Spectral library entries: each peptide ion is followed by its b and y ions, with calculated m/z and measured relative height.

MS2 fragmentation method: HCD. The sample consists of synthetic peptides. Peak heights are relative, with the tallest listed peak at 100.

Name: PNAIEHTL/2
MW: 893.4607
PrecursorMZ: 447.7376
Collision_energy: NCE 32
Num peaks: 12
132.102 100 y1
212.103 27 b2
233.150 10 y2
283.140 22 b3
331.666 13 b6++
370.208 15 y3
396.224 7 b4
499.251 8 y4
525.267 10 b5
683.372 5 y6
763.373 20 b7
797.415 12 y7

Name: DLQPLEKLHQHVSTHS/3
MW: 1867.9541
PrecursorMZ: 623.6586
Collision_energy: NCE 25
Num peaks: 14
106.050 1 y1
229.118 14 b2
243.109 2 y2
357.177 11 b3
431.188 3 y4
530.257 2 y5
587.310 3 y10++
601.830 2 b10++
651.831 3 y11++
667.316 3 y6
708.373 2 y12++
756.900 100 y13++
813.934 1 b14++
820.929 5 y14++

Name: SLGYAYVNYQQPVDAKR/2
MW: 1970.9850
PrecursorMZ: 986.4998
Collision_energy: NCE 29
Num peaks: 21
175.119 17 y1
258.145 17 b3
374.251 25 y3
489.278 8 y4
492.245 8 b5
655.309 8 b6
685.399 75 y6
740.881 17 y12++
754.377 8 b7
776.399 8 y13++
813.458 17 y7
857.931 8 y14++
868.420 8 b8
886.442 25 y15++
941.516 33 y8
1104.580 33 y9
1218.623 100 y10
1287.600 8 b11
1317.691 58 y11
1480.754 42 y12
1551.791 33 y13

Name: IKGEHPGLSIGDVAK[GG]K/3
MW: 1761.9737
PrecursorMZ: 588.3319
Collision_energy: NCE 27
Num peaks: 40
242.186 7 b2
280.182 2 y4++
283.158 1 b5++
337.695 2 y5++
360.195 7 b7++
366.206 4 y6++
389.251 9 y2
416.737 11 b8++
422.748 5 y7++
428.250 1 b4
460.253 14 b9++
460.288 12 y3
466.264 2 y8++
516.795 15 b10++
545.306 10 b11++
551.317 4 y10++
559.356 15 y4
565.309 30 b5
599.843 46 y11++
602.820 11 b12++
652.354 7 b13++
668.373 6 y12++
674.383 19 y5
687.872 2 b14++
719.383 4 b7
731.405 80 y6
732.894 5 y13++
761.405 100 y14++
808.941 4 b15++
825.452 43 y15++
832.468 7 b8
844.489 11 y7
919.500 17 b9
931.521 18 y8
1032.584 2 b10
1044.605 3 y9
1089.605 1 b11
1101.626 3 y10
1198.679 10 y11
1204.632 2 b12

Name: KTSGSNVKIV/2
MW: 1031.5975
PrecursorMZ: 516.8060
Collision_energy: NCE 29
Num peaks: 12
118.086 40 y1
230.150 16 b2
231.170 72 y2
359.265 20 y3
374.203 12 b4
401.725 12 b8++
458.267 100 b9++
575.278 8 b6
674.347 76 b7
802.442 68 b8
803.462 52 y8
904.510 40 y9

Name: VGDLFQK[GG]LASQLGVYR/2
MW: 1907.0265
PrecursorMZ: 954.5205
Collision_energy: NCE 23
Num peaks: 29
175.119 35 y1
272.124 8 b3
338.182 75 y2
437.251 15 y3
494.272 64 y4
532.277 19 b5
607.356 40 y5
660.335 24 b6
688.886 22 y11++
735.415 24 y6
762.420 40 y12++
818.962 37 y13++
822.447 100 y7
876.476 24 y14++
893.484 88 y8
902.473 57 b7
904.986 7 y15++
1006.568 76 y9
1015.557 60 b8
1086.594 66 b9
1173.626 19 b10
1248.706 40 y10
1301.685 24 b11
1376.765 27 y11
1414.769 36 b12
1471.790 10 b13
1523.833 7 y12
1570.859 28 b14
1733.922 9 b15

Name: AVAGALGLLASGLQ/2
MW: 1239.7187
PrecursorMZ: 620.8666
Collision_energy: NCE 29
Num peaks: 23
147.076 100 y1
171.113 15 b2
242.150 6 b3
260.160 15 y2
299.171 6 b4
317.182 8 y3
370.208 14 b5
404.214 19 y4
475.251 14 y5
483.293 15 b6
540.314 11 b7
588.335 18 y6
653.398 20 b8
701.419 2 y7
758.441 5 y8
766.482 14 b9
837.519 11 b10
871.525 4 y9
924.551 4 b11
981.573 7 b12
999.583 1 y11
1070.620 2 y12
1094.657 3 b13

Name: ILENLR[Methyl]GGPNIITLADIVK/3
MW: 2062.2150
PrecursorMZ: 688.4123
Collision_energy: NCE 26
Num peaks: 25
147.113 1 y1
227.175 19 b2
356.218 3 b3
359.265 2 y3
380.234 2 y7++
436.776 5 y8++
474.292 2 y4
539.804 37 b10++
545.329 9 y5
596.346 47 b11++
598.866 6 y11++
652.888 6 b12++
658.413 14 y6
703.412 5 b13++
740.946 5 y14++
753.462 2 b6
759.461 71 y7
854.509 20 y16++
867.505 19 b8
872.545 38 y8
919.031 100 y17++
975.573 29 y18++
985.629 5 y9
1078.600 16 b10
1191.684 13 b11

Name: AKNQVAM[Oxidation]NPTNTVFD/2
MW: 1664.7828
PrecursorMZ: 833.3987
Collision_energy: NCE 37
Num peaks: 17
134.045 2 y1
200.139 37 b2
281.113 100 y2
314.182 16 b3
380.195 8 b7++
437.216 8 b8++
442.241 18 b4
536.266 7 b10++
541.309 41 b5
593.288 9 b11++
612.346 17 b6
643.812 7 b12++
759.382 19 b7
793.373 4 y7
873.425 54 b8
1071.525 12 b10
1185.568 5 b11